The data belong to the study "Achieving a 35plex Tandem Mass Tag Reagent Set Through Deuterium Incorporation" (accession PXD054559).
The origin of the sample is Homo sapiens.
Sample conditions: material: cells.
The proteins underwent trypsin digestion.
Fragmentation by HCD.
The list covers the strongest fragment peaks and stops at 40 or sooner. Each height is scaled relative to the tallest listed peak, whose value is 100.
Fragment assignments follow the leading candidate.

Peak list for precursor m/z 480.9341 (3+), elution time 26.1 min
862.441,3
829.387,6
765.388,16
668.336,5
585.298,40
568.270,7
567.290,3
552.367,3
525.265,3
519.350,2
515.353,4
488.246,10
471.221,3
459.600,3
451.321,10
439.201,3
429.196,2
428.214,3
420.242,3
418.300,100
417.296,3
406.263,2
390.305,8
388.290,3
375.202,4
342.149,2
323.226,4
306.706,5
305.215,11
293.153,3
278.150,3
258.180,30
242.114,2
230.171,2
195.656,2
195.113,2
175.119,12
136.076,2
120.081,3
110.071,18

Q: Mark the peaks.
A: 175.119 = y1, 195.113 = internal PP, 293.153 = y5(2+), 305.215 = tag ion, 342.149 = internal PPM[Oxidation], 390.305 = a1, 418.300 = b1, 439.201 = internal PPPM[Oxidation], 459.600 = precursor-CH4SO(3+), 471.221 = y4-NH3, 488.246 = y4, 515.353 = b2, 567.290 = y5-H2O, 568.270 = y5-NH3, 585.298 = y5, 668.336 = y6-CH4SO, 765.388 = y7-CH4SO, 829.387 = y7, 862.441 = y8-CH4SO

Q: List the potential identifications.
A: [TMTpro]-LPPPM[Oxidation]PPSER
Match confidence: 0.99

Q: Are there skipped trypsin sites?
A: None.

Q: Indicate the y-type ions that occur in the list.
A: y1, y4, y5 and y7.